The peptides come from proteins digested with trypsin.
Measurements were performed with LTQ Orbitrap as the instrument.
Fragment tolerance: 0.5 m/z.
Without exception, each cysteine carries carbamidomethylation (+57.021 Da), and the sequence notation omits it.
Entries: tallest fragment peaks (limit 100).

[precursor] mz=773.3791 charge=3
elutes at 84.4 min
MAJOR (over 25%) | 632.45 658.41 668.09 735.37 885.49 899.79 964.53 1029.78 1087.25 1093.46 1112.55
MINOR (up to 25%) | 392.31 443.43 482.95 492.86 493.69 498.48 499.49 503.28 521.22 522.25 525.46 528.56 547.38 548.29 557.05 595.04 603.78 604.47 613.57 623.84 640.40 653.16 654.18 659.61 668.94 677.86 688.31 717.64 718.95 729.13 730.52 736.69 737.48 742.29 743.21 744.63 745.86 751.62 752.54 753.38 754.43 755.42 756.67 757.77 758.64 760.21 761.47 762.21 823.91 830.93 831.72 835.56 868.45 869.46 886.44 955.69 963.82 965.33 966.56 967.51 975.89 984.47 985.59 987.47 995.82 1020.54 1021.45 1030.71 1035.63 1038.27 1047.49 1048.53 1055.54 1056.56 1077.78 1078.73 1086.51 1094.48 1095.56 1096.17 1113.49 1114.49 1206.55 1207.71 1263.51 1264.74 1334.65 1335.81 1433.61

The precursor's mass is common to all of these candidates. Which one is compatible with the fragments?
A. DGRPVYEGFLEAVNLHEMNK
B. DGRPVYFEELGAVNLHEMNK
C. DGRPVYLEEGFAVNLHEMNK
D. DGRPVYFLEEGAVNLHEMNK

Option B.

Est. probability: 0.99
Marked peaks:
m/z 392.31: y3+
m/z 521.22: y4+
m/z 658.41: y5+
m/z 885.49: y7+
m/z 443.43: y7++
m/z 984.47: y8+
m/z 492.86: y8++
m/z 1055.54: y9+
m/z 1112.55: y10+
m/z 557.05: y10++
m/z 613.57: y11++
m/z 677.86: y12++
m/z 742.29: y13++
m/z 995.82: y17++
m/z 735.37: y19+++
m/z 688.31: b6+
m/z 482.95: b8++
m/z 1093.46: b9+
m/z 547.38: b9++
m/z 1206.55: b10+
m/z 603.78: b10++
m/z 1263.51: b11+
m/z 632.45: b11++
m/z 1334.65: b12+
m/z 668.09: b12++
m/z 1433.61: b13+
m/z 717.64: b13++
m/z 830.93: b15++
m/z 899.79: b16++
m/z 963.82: b17++
m/z 1029.78: b18++
m/z 1086.51: b19++
m/z 522.25: y4+ 13C
m/z 886.44: y7+ 13C
m/z 985.59: y8+ 13C
m/z 1056.56: y9+ 13C
m/z 1094.48: b9+ 13C
m/z 1113.49: y10+ 13C
m/z 1207.71: b10+ 13C
m/z 1335.81: b12+ 13C